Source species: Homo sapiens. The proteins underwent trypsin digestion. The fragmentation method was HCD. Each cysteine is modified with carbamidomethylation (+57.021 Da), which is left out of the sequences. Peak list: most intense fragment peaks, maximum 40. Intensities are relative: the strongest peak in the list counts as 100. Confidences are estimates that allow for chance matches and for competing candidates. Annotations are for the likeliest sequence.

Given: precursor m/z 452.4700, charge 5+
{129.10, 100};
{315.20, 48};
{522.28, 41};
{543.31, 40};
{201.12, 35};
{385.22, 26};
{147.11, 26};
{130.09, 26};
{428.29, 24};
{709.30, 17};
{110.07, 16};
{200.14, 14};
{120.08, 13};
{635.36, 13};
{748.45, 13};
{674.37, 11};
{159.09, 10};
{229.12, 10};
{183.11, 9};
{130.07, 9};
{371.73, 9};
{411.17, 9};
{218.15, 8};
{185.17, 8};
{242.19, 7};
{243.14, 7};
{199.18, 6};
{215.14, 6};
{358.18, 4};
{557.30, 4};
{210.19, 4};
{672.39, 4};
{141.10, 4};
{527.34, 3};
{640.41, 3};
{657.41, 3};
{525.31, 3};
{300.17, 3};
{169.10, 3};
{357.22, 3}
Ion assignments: y_1+ 147.11, y_2+ 218.15, y_3+ 315.20, y_4+ 428.29, y_5+ 543.31, y_7++ 371.73, b_3+ 385.22, b_4+ 522.28, b_5+ 635.36, b_6+ 748.45, y_1-H2O+ 129.10, y_1-NH3+ 130.09, y_2-H2O+ 200.14, y_2-NH3+ 201.12, y_5-H2O+ 525.31, a_3+ 357.22, internal PA-CO 141.10, internal PA 169.10, internal IE-CO 215.14, internal VE 229.12, internal LK 242.19, internal IE 243.14, internal LW 300.17, internal KLWV 527.34, H immonium 110.07, W immonium 159.09
Proposed peptide: RVEHILKLWVIEAKDLPAK (high, 90%)
Modifications: none
Monoisotopic mass: 2257.3311 Da
Mass error: -7.7 ppm
Intensity explained: 83%
Bond coverage: 10 of 18
Protein match: Disabled homolog 2-interacting protein (DAB2IP, Q5VWQ8)
Residues: 210-228
Order not shown by the fragments: R1-E3, K7-E12, A13-K14